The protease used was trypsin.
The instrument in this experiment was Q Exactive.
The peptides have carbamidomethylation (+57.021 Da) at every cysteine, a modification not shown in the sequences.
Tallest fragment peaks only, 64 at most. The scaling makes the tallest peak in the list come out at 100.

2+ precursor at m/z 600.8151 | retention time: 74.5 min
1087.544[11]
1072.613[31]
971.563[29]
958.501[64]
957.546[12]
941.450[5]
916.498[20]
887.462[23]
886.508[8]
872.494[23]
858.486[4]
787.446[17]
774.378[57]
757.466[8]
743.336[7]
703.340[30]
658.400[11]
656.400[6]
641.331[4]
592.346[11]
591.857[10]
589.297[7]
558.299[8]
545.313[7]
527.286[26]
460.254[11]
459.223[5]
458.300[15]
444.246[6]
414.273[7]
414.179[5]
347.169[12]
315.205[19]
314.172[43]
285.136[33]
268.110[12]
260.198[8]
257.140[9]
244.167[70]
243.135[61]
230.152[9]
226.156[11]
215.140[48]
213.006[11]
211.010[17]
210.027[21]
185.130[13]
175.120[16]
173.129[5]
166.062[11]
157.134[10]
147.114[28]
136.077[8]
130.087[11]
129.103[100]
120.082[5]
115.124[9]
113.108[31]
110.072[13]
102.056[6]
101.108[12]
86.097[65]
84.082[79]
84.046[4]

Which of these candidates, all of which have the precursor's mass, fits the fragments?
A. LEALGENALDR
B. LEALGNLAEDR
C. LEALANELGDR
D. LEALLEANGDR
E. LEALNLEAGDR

C
Tally of matched b and y ions: 7 for A, 7 for B, 11 for C, 8 for D and 8 for E.

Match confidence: 99%
Peak assignments:
| m/z | ion |
|---|---|
| 86.097 | imm L/I |
| 958.501 | y9 |
| 243.135 | b2 |
| 774.378 | y7 |
| 215.140 | a2 |
| 314.172 | b3 |
| 703.340 | y6 |
| 887.462 | y8 |
| 175.120 | y1 |
| 347.169 | y3 |
| 1087.544 | y10 |
| 460.254 | y4 |
| 589.297 | y5 |
| 102.056 | imm E |
| 84.046 | imm E-H2O |
Another precursor seems to contribute: KTVDVLMVAPK, charge 2, m/z 600.85; its peaks: y1 147.114, b2 230.152, y2 244.167, y3 315.205, y4 414.273, b4 444.246, y5 545.313, b6 656.400, y6 658.400, y7 757.466, b7 787.446, y8 872.494, b8 886.508, b9 957.546, y9 971.563, y10 1072.613